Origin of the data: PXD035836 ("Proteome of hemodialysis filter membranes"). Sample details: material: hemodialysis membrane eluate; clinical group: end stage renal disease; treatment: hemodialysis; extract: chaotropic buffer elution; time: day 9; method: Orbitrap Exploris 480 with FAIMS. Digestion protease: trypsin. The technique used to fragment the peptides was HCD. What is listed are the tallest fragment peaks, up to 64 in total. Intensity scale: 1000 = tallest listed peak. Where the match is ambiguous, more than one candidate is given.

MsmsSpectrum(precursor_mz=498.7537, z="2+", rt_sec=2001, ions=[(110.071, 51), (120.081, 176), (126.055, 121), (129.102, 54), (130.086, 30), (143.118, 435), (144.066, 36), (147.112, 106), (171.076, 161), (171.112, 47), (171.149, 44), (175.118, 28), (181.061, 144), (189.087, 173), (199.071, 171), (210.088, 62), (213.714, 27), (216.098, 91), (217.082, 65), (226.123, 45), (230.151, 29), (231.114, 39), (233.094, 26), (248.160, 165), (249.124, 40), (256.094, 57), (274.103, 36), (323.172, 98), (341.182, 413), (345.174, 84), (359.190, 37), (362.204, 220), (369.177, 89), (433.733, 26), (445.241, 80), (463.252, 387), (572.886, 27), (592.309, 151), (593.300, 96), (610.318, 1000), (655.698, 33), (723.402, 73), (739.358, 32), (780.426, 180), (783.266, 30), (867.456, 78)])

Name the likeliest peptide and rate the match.
1) ESGIFTNTK [99%]

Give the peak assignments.
120.081: imm(F); 129.102: y1-H2O; 130.086: y1-NH3; 143.118: int. GI-CO; 147.112: y1; 171.112: int. GI; 189.087: a2; 199.071: b2-H2O; 216.098: int. TN; 217.082: b2; 230.151: y2-H2O; 231.114: int. FT-H2O; 248.160: y2; 249.124: int. FT; 256.094: b3-H2O; 274.103: b3; 345.174: y3-NH3; 362.204: y3; 369.177: b4-H2O; 445.241: y4-H2O; 463.252: y4; 592.309: y5-H2O; 610.318: y5; 723.402: y6; 780.426: y7; 867.456: y8